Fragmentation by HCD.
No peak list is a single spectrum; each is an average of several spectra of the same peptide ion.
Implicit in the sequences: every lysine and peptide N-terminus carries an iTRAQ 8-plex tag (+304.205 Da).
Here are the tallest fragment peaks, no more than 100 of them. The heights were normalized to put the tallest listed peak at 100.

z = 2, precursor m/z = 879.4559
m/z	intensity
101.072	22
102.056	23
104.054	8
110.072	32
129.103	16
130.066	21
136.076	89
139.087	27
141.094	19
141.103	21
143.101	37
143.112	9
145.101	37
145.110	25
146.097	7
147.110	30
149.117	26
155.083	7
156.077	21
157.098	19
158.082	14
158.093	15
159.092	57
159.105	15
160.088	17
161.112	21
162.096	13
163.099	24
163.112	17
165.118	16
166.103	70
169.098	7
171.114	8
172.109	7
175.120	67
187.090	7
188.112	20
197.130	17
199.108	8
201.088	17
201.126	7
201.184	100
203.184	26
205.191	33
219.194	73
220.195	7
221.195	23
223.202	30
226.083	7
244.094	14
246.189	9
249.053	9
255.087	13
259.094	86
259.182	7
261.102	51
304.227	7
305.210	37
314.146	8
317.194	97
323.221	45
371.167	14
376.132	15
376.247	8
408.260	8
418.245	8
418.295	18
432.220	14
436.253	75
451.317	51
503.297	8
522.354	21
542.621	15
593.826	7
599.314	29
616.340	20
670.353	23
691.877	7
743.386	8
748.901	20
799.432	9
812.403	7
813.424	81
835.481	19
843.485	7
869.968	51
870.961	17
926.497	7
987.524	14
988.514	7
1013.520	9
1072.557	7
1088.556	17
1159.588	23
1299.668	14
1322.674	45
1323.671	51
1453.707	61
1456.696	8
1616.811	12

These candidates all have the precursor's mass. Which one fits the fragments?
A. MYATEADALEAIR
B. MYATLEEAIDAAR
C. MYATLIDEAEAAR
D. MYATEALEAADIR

B (MYATLEEAIDAAR). Matched ions (b and y): 8 for A, 12 for B, 9 for C and 8 for D.

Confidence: 99%
Ions assigned:
* 175.120 = y1
* 317.194 = y3
* 432.220 = y4
* 616.340 = y6
* 987.524 = y9
* 1088.556 = y10
* 1159.588 = y11
* 1322.674 = y12
* 436.253 = b1
* 599.314 = b2
* 670.353 = b3
* 1013.520 = b6
* 158.093 = y1-NH3
* 408.260 = a1
* 870.961 = precursor-NH3^2+
* 102.056 = imm. E
* 104.054 = imm. M
* 136.076 = imm. Y
* 305.210 = cleaved tag
* 988.514 = y9 isotope
* 1323.671 = y12 isotope